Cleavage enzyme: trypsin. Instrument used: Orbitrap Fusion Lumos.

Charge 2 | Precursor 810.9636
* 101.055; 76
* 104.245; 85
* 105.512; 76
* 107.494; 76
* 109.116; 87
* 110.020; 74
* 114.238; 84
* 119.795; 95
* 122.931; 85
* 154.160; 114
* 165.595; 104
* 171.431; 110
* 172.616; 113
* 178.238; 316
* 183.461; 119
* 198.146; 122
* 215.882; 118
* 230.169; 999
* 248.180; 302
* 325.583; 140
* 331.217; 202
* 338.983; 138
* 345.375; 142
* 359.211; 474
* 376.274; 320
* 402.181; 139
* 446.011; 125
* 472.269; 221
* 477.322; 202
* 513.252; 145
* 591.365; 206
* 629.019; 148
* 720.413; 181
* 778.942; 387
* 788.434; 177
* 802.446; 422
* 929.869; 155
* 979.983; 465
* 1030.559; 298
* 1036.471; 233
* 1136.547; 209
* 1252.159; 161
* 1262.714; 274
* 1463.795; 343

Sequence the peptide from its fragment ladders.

The neutral mass is 1619.913 Da for the 2+ precursor at m/z 810.9636.

y series read C-terminus first; origin at water plus a proton (19.018):
y1 376.274: +357.256 = K(+229.16)
y2 477.322: +101.048 = T
y3 591.365: +114.043 = N
y4 720.413: +129.048 = tentatively E
y 1262.714: +542.301 = a stretch of undetermined residues
End of the y ladder to MH+: 358.21 = E with the terminal +229.16

b series (read from the N-terminus; start 1.007, a proton):
b1 359.211: +358.204 = E with the terminal +229.16
b 788.434: +429.223 = a stretch of undetermined residues
b 1030.559: +242.125 = a gap that may be E + L/I (this step gives no order)
Remainder from the last b ion to MH+ minus water: 572.35 = a stretch of undetermined residues

The complement of y 720.413 lies 113.08 from b 788.434: L/I

Putting the steps together: [TMT6plex]-E(429.223 Da)L(129.048 Da)NTK[TMT6plex]. This is not a full sequence. Each L may be isoleucine.

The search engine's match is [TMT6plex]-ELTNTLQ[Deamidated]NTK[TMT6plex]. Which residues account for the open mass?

LTNT accounts for the 429.223 gap (calc. 429.222).
Q[Deamidated] accounts for the 129.048 gap (calc. 129.043).
Total: 1619.914 Da calculated, 1619.913 Da from the precursor.

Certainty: very high, 99%
Explained peaks: 230.169 [cleaved tag], 359.211 [b1], 802.446 [precursor-NH3++], 376.274 [y1], 1030.559 [b7], 1262.714 [y9], 591.365 [y3], 331.217 [a1], 477.322 [y2], 720.413 [y4], 788.434 [b5]